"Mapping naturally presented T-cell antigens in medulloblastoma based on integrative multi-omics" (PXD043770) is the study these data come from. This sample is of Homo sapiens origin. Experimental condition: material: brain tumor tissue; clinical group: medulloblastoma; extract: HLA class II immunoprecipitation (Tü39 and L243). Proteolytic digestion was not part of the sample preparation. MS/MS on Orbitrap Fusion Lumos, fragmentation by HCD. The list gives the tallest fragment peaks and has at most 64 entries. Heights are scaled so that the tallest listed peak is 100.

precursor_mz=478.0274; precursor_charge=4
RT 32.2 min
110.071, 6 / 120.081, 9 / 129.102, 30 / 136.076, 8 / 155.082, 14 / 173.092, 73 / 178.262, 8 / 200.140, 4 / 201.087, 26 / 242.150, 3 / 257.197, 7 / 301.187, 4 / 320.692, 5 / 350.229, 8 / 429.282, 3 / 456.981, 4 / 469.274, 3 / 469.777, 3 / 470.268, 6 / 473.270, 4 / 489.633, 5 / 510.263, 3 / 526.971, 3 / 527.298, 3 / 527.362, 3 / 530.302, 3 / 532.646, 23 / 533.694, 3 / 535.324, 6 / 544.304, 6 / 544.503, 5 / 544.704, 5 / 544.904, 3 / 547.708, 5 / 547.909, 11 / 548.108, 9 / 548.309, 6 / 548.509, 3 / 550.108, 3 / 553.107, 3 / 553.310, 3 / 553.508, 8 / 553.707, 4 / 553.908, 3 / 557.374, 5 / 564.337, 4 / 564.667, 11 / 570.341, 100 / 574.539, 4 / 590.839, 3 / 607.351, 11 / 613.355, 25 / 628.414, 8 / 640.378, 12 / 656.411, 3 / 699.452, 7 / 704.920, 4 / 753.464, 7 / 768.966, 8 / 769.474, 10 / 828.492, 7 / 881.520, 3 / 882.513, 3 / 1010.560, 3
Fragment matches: 173.092 is y2, 301.187 is y3, 429.282 is y4, 557.374 is y5, 628.414 is y6, 699.452 is y7, 350.229 is y7^2, 828.492 is y8, 535.324 is y10^2, 489.633 is y13^3, 532.646 is y14^3, 570.341 is y15^3, 613.355 is y16^3, 201.087 is b2, 155.082 is y2-H2O, 469.777 is y9-H2O^2, 470.268 is y9-NH3^2, 590.839 is y11-NH3^2, 200.140 is int(AK), 242.150 is int(IQ), 257.197 is int(KK)
Matches:
* AELERIQIQEAAKKKPG (prob. 99%)
Formula: C83H145N25O26
Theoretical neutral mass: 1908.0793 Da
Share of listed intensity explained: 57%
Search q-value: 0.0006
Source protein: Testican-2 (SPOCK2, Q92563)
Location: 315-331
Order not fixed by the main ion series: R5-Q7, I8-Q9, P16-G17